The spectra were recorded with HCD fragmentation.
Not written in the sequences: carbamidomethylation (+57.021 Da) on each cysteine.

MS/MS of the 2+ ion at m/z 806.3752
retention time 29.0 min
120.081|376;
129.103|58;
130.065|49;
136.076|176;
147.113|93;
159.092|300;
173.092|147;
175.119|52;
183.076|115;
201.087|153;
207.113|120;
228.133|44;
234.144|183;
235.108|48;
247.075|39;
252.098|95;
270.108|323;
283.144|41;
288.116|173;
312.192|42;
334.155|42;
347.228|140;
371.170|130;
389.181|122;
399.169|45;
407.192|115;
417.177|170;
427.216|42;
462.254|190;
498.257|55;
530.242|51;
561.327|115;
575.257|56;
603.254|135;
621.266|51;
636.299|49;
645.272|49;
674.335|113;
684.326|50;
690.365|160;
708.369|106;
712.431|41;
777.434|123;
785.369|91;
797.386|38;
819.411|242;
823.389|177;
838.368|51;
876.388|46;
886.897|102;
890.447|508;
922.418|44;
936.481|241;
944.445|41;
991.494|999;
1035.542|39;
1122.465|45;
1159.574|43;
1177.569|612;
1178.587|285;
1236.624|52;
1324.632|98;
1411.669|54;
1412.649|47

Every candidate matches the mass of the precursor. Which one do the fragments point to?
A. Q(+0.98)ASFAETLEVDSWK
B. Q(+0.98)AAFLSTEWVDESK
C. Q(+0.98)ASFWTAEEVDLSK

The answer is Q(+0.98)ASFWTAEEVDLSK, option C.

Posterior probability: 90%
Assigned peaks: {"147.113": "y1+", "234.144": "y2+", "347.228": "y3+", "462.254": "y4+", "561.327": "y5+", "690.365": "y6+", "819.411": "y7+", "890.447": "y8+", "991.494": "y9+", "1177.569": "y10+", "1324.632": "y11+", "1411.669": "y12+", "201.087": "b2+", "288.116": "b3+", "621.266": "b5+", "129.103": "y1-H2O+", "1159.574": "y10-H2O+", "183.076": "b2-H2O+", "270.108": "b3-H2O+", "417.177": "b4-H2O+", "603.254": "b5-H2O+", "173.092": "a2+", "207.113": "int SF-CO", "235.108": "int SF", "334.155": "int FW", "120.081": "immonium F", "159.092": "immonium W"}